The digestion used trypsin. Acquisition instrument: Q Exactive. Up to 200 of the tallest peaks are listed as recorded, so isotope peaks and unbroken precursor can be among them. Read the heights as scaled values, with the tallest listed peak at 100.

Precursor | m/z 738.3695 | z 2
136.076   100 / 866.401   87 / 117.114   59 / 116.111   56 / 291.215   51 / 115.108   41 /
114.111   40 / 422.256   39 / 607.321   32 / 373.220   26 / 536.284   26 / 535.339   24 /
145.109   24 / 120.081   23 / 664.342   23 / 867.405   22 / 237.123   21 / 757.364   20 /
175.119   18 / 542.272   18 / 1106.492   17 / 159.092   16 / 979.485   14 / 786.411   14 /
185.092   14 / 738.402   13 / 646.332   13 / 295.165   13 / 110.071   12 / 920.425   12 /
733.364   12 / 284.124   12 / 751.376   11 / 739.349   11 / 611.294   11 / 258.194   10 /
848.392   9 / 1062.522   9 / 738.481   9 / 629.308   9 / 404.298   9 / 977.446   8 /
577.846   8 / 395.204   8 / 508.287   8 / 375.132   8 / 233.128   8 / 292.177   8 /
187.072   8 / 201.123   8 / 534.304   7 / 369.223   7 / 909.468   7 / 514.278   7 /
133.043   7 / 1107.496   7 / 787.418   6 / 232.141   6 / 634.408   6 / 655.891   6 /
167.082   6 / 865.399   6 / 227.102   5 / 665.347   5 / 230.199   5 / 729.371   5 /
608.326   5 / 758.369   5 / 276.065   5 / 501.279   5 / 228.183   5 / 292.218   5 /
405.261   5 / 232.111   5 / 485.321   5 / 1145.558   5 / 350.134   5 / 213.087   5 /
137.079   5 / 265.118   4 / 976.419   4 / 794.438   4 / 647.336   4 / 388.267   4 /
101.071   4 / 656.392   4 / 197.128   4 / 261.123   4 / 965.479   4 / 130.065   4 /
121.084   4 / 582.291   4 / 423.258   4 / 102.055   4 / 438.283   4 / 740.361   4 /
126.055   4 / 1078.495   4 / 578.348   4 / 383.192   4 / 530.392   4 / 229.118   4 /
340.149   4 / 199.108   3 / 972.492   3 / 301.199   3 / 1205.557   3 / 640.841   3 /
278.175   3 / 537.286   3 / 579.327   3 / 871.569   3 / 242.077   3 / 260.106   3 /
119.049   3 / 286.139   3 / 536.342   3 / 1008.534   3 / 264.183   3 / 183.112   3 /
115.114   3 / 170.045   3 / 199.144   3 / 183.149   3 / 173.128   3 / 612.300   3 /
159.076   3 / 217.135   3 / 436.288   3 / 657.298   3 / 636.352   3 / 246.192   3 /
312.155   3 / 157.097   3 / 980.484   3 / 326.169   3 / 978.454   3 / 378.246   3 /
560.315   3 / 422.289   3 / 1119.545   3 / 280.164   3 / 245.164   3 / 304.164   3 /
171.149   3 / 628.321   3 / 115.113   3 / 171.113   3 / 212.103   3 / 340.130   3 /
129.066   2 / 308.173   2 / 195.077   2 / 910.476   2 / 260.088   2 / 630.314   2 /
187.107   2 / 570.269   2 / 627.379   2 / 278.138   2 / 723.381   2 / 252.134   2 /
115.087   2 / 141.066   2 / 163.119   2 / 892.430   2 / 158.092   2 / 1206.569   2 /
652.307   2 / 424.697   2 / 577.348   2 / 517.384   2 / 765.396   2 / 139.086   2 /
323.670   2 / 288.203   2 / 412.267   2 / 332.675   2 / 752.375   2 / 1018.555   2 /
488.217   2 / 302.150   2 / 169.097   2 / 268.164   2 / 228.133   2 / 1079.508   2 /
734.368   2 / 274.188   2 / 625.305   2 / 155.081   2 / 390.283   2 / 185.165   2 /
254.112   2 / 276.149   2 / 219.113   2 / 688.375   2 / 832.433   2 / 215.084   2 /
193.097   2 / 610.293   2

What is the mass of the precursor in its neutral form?
The m/z less the proton mass (1.00728), all multiplied by 2, is 1474.724 Da.

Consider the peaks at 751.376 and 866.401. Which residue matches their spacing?
A residue mass of 115.027, that of aspartate (D), matches the observed gap of 115.025.

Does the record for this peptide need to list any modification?
Yes, report an iTRAQ 4-plex tag on the N-terminus.

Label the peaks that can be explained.
295.165 [y2+ +YL] | 258.194 [b1+ +[iTRAQ4plex]-L] | 373.220 [b2+ +D] | 536.284 [b3+ +Y] | 607.321 [b4+ +A] | 664.342 [b5+ +G] | 751.376 [b6+ +S] | 866.401 [b7+ +D] | 979.485 [b8+ +L] | 646.332 [b5-H2O+] | 733.364 [b6-H2O+] | 848.392 [b7-H2O+] | 1062.522 [b9-H2O+] | 230.199 [a1+] | 508.287 [a3+] | 579.327 [a4+] | 636.352 [a5+] | 723.381 [a6+] | 729.371 [parent-H2O++] | 242.077 [int. GSD-H2O] | 260.088 [int. GSD] | 350.134 [int. DYA] | 136.076 [imm. Y] | 145.109 [tag ion] | 114.111 [reporter] | 115.108 [reporter] | 115.113 [reporter] | 115.114 [reporter] | 116.111 [reporter] | 117.114 [reporter] | 137.079 [imm. Y isotope] | 537.286 [b3+ isotope] | 608.326 [b4+ isotope] | 647.336 [b5-H2O+ isotope] | 665.347 [b5+ isotope] | 734.368 [b6-H2O+ isotope] | 752.375 [b6+ isotope] | 867.405 [b7+ isotope] | 980.484 [b8+ isotope]

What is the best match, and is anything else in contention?
[iTRAQ4plex]-LDYAGSDLTTYL - 99%

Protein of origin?
Actin-like protein 7A (Actl7a, Q9QY84), residues 247 to 258.